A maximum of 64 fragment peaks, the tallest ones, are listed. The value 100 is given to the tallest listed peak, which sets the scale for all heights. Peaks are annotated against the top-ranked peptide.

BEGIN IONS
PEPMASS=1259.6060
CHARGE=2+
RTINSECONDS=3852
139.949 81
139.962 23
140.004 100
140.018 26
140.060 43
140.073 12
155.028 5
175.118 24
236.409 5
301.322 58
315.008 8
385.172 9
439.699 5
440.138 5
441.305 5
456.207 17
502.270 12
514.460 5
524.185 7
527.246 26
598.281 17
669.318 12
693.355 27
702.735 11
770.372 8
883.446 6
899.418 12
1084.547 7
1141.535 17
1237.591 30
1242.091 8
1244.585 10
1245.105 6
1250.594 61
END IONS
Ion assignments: [(175.118, "y1"), (502.270, "y6"), (693.355, "y17++"), (385.172, "b4"), (456.207, "b5"), (527.246, "b6"), (598.281, "b7"), (669.318, "b8"), (770.372, "b9"), (883.446, "y11-NH3"), (1141.535, "y15-NH3"), (899.418, "b10-H2O"), (1250.594, "prec-H2O++")]
Top candidate: [-17.0265]-QTTAAAAATFSEQVGGGSGGAGRGGAAAR - 90%
Intensity explained: 35%
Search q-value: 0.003
Observed mass: 2517.197 Da

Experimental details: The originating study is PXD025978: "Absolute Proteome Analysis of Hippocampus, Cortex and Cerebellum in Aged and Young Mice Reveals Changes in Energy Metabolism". The sample was obtained from Mus musculus. Conditions of this sample: strain: C57BL/10J; extract: SDS lysate, MED FASP LysC and trypsin digest. Digestion enzyme: trypsin. For these measurements the instrument was Q Exactive HF and fragmentation was done by HCD.